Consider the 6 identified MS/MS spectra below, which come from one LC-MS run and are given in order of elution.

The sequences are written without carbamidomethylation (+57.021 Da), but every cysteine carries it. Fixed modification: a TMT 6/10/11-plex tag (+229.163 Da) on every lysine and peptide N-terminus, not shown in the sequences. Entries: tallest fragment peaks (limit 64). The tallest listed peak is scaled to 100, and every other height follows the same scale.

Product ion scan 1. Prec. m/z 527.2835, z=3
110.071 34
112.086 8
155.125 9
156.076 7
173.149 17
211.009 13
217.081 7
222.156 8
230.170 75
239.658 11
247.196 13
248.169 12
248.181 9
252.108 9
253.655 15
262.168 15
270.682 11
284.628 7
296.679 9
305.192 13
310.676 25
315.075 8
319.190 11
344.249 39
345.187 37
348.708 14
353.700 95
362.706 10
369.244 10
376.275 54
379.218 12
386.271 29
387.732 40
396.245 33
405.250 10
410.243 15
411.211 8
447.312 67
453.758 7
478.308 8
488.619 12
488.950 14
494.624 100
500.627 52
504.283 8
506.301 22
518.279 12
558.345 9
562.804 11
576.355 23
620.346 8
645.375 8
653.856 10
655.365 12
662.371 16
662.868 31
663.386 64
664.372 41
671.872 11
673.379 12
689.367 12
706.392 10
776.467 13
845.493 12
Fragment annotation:
494.624 precursor-H3PO4^3
353.700 b4-H3PO4^2
230.170 cleaved tag
447.312 y2
663.386 y4
376.275 y1
110.071 imm(H)
386.271 b1
310.676 b3-NH3^2
576.355 y3
506.301 b2-NH3
262.168 b2^2
253.655 b2-NH3^2
410.243 b5-H3PO4^2
776.467 y5
518.279 b7-H3PO4^2
845.493 y6-H3PO4
319.190 b3^2
706.392 b4-H3PO4
252.108 int(HN)
558.345 y3-H2O
620.346 b3-NH3
645.375 y4-H2O
112.086 imm(R-NH3)
453.758 b6-H3PO4^2
217.081 int(SE)
Candidates, best first:
  RHNS(+79.97)ISEAK (confidence 99%)
Calculated monoisotopic mass: 1578.8285 Da
Mass error: +0.1 ppm
Explained intensity: 55%
Backbone bonds with an ion: 8 of 8

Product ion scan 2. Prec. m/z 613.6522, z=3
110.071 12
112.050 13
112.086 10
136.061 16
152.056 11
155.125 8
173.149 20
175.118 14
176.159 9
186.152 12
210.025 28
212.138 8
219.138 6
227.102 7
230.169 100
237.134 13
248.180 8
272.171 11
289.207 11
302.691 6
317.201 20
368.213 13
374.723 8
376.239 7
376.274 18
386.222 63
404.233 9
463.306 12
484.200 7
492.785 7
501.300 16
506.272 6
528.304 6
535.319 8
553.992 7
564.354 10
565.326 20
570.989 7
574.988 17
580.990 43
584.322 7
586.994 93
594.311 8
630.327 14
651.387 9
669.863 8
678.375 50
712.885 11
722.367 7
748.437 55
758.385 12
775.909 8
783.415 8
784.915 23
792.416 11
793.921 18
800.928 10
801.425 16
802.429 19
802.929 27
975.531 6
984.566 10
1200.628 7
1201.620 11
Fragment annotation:
230.169 cleaved tag
386.222 b2-H3PO4
748.437 y5
678.375 y10^2
580.990 precursor-H3PO4^3
565.326 y8^2
317.201 b1
376.274 y1
501.300 y7^2
463.306 y2
289.207 a1
712.885 y11-H3PO4^2
564.354 y3
984.566 y7-NH3
112.086 imm(R-NH3)
651.387 y4
374.723 y5^2
669.863 y10-NH3^2
484.200 b2
492.785 y7-NH3^2
Candidates, best first:
  SS(+79.97)PEQPRPSTSK (confidence 99%)
Calculated monoisotopic mass: 1837.9341 Da
Mass error: +0.4 ppm
Explained intensity: 45%
Backbone bonds with an ion: 9 of 11

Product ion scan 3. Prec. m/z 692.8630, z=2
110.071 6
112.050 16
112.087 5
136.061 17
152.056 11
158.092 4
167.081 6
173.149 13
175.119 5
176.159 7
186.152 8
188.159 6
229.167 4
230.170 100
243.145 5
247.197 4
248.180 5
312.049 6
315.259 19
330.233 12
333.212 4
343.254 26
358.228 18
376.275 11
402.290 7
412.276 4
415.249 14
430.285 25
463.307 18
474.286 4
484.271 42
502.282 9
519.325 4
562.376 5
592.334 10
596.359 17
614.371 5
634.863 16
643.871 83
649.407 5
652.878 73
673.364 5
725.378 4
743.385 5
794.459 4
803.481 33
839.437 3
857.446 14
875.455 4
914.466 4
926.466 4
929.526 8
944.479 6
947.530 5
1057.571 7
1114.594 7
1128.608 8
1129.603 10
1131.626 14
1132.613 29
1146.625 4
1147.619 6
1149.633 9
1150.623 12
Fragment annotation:
230.170 cleaved tag
643.871 precursor-H3PO4^2
484.271 b3-H3PO4
803.481 y6
463.307 y2
358.228 b1
415.249 b2
330.233 a1
376.275 y1
929.526 y8-H3PO4
649.407 y4
562.376 y3
725.378 b6-H3PO4
Candidates, best first:
  QGS(+79.97)PGSVSK (confidence 99%)
Calculated monoisotopic mass: 1383.7165 Da
Mass error: -3.6 ppm
Explained intensity: 41%
Backbone bonds with an ion: 7 of 8

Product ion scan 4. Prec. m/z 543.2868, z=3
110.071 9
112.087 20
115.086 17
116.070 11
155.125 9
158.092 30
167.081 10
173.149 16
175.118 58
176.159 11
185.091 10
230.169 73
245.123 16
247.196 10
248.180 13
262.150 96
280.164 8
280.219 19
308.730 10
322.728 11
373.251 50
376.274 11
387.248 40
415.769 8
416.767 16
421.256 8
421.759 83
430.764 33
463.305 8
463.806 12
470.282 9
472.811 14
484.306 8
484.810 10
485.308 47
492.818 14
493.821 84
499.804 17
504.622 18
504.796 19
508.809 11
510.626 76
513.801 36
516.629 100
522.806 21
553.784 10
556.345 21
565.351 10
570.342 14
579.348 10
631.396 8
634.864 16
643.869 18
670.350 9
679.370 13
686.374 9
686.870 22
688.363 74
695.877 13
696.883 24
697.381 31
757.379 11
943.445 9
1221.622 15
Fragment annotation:
262.150 y2
421.759 b4-H3PO4^2
510.626 precursor-H3PO4^3
688.363 y6
230.169 cleaved tag
175.118 y1
387.248 b3^2
513.801 b6-H3PO4^2
158.092 y1-NH3
112.087 imm(R-NH3)
245.123 y2-NH3
634.864 b8-H3PO4^2
570.342 b7-H3PO4^2
757.379 y7-H3PO4
322.728 b2^2
553.784 b6-H2O^2
670.350 y6-H2O
943.445 y9-H3PO4
470.282 b5-H3PO4^2
Candidates, best first:
  KGES(+79.97)PSLESR (confidence 99%)
Calculated monoisotopic mass: 1626.8384 Da
Mass error: +0.1 ppm
Explained intensity: 45%
Backbone bonds with an ion: 5 of 9

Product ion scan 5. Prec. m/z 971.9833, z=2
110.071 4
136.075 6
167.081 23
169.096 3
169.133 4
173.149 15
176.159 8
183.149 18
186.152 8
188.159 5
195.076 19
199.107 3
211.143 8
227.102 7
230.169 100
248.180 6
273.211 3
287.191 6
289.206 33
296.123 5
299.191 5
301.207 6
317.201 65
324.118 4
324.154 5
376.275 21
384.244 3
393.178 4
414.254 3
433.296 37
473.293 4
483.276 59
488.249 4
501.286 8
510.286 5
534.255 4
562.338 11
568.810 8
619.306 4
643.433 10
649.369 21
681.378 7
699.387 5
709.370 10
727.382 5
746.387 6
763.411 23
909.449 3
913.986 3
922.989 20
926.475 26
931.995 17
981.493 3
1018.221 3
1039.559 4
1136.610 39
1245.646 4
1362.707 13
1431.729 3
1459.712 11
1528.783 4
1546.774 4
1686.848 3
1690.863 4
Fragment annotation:
230.169 cleaved tag
317.201 b1
483.276 b3-H3PO4
1136.610 y8
433.296 y2
289.206 a1
926.475 y6
763.411 y5
376.275 y1
649.369 y4
922.989 precursor-H3PO4^2
183.149 int(PI-CO)
1362.707 y10
562.338 y3
709.370 b5-H3PO4
568.810 y8^2
211.143 int(PI)
227.102 int(PE)
136.075 imm(Y)
746.387 y5-NH3
324.154 int(PEP)
1528.783 y12-H3PO4
1039.559 y7
488.249 int(PIYN)
414.254 b2
199.107 int(PE-CO)
1431.729 y11-H3PO4
909.449 y6-NH3
Candidates, best first:
  SPS(+79.97)PEPIYNSEGK (confidence 99%)
Calculated monoisotopic mass: 1941.9491 Da
Mass error: +1.5 ppm
Explained intensity: 70%
Backbone bonds with an ion: 11 of 12

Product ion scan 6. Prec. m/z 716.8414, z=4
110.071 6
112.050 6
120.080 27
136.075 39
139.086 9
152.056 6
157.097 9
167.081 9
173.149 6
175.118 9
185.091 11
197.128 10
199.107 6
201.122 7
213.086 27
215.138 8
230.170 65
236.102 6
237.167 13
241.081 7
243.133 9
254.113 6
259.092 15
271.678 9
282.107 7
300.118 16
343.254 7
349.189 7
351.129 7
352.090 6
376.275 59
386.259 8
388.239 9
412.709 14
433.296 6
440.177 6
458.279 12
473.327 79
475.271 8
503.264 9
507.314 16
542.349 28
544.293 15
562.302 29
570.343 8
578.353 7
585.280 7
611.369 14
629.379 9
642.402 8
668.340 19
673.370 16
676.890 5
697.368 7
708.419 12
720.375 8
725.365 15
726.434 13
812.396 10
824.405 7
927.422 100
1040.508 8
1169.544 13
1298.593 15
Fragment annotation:
927.422 b7
473.327 y2
230.170 cleaved tag
376.275 y1
136.075 imm(Y)
562.302 b4
542.349 y3-H3PO4
213.086 int(PD)
300.118 int(PDS)
725.365 b5
544.293 b4-H2O
259.092 int(EE)
1298.593 b10
412.709 y5^2
726.434 y5-H3PO4
237.167 y2^2
1169.544 b9
185.091 int(PS)
812.396 b6
157.097 int(PS-CO)
243.133 int(IE)
271.678 y3-H3PO4^2
388.239 b2
629.379 y4-H3PO4
167.081 int(PS-H2O)
1040.508 b8
475.271 b3
215.138 int(IE-CO)
241.081 int(EE-H2O)
697.368 a5
824.405 y5
282.107 int(PDS-H2O)
352.090 int(PSS(+79.97))
199.107 int(TP)
Candidates, best first:
  SASSYSDIEEIATPDSSAPSS(+79.97)PK (confidence 99%)
Calculated monoisotopic mass: 2863.3418 Da
Mass error: -1.8 ppm
Explained intensity: 71%
Backbone bonds with an ion: 12 of 22

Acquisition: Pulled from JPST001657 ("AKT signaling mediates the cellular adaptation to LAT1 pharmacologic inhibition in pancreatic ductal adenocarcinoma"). The material is from Homo sapiens. Proteins were subjected to digestion with trypsin. Spectra from Q Exactive.